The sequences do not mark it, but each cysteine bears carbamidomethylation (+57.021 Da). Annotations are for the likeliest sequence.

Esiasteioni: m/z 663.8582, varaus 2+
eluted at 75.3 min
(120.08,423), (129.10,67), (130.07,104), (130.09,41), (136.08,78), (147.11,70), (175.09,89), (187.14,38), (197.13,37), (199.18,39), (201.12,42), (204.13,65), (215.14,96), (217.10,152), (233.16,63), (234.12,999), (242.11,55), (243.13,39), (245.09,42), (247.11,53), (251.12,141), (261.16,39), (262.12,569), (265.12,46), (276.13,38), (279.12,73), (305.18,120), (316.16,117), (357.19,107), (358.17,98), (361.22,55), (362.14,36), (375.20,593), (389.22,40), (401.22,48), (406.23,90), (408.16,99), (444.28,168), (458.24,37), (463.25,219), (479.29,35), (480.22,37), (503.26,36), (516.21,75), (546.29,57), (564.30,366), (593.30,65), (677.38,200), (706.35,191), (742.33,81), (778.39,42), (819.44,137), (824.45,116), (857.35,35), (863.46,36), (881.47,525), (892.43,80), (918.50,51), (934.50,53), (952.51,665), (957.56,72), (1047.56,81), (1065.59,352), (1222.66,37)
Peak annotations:
120.08 immonium F
129.10 y_1-H2O
130.09 y_1-NH3
147.11 y_1
187.14 int(IT-CO)
197.13 int(IT-H2O)
204.13 y_2
215.14 int(IT)
233.16 int(FL-CO)
234.12 a_2
245.09 b_2-NH3
261.16 int(FL)
262.12 b_2
276.13 int(AGF)
305.18 y_3
357.19 b_3-H2O
358.17 b_3-NH3
375.20 b_3
389.22 int(FLAG)
406.23 y_4
463.25 y_5
503.26 b_5
546.29 y_6-H2O
564.30 y_6
677.38 y_7
824.45 y_8
863.46 y_9-H2O
881.47 y_9
934.50 y_10-H2O
952.51 y_10
1065.59 y_11
Assignment: NFLAGFITGTTGK
Confidence in the match: 99%
Lower-ranked matches: none
PTMs: none | Calculated mass: 1325.6980 Da | Precursor mass error: +2.9 ppm | Backbone bonds with an ion: 11 of 12 | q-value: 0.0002 | From protein: Peptidyl-prolyl cis-trans isomerase (PBR_0549, D8DZT4) | Residues: 120-132 | Neutral mass: 1325.702 Da | Residues the ladder does not order: N1-F2

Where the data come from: The origin of the sample is Segatella baroniae B14. Conditions of this sample: strain: B14; material: cells; medium: M2-B. Digestion of the proteins employed trypsin. Peptides were fragmented with HCD and the spectra were recorded on Q Exactive HF.